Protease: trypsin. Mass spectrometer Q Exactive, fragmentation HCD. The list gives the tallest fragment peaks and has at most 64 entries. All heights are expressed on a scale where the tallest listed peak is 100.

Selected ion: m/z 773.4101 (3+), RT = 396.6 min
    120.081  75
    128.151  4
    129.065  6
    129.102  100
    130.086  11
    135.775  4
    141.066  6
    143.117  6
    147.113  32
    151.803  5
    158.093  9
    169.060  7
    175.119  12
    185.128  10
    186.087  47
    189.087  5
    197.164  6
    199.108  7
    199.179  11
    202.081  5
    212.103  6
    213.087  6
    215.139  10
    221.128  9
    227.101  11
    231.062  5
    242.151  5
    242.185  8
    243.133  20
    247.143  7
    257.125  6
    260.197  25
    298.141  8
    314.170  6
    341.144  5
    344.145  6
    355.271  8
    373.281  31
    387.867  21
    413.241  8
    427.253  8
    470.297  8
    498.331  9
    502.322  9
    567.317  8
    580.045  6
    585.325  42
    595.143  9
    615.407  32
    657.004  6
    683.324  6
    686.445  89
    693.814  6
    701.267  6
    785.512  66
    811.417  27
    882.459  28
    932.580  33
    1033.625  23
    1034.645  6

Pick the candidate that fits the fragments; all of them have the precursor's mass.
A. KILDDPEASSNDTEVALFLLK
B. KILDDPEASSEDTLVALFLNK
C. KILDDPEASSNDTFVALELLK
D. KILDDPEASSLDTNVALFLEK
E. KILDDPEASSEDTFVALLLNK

C, i.e. KILDDPEASSNDTFVALELLK.

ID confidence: high
Assigned peaks:
immonium F: 120.081
y1-H2O: 129.102
y1-NH3: 130.086
y1: 147.113
internal AL: 185.128
internal PE-CO: 199.108
internal SN: 202.081
internal DP: 213.087
internal LE-CO: 215.139
internal PE: 227.101
internal DD: 231.062
b2: 242.185
internal LE: 243.133
internal FV: 247.143
y2: 260.197
internal PEA: 298.141
internal ALE: 314.170
internal LDD: 344.145
b3: 355.271
y3: 373.281
internal VALE: 413.241
internal ALEL: 427.253
b4: 470.297
y4: 502.322
b5-H2O: 567.317
b5: 585.325
y5: 615.407
y6: 686.445
b13²⁺: 693.814
y7: 785.512
b7: 811.417
b8: 882.459
y8: 932.580
y9: 1033.625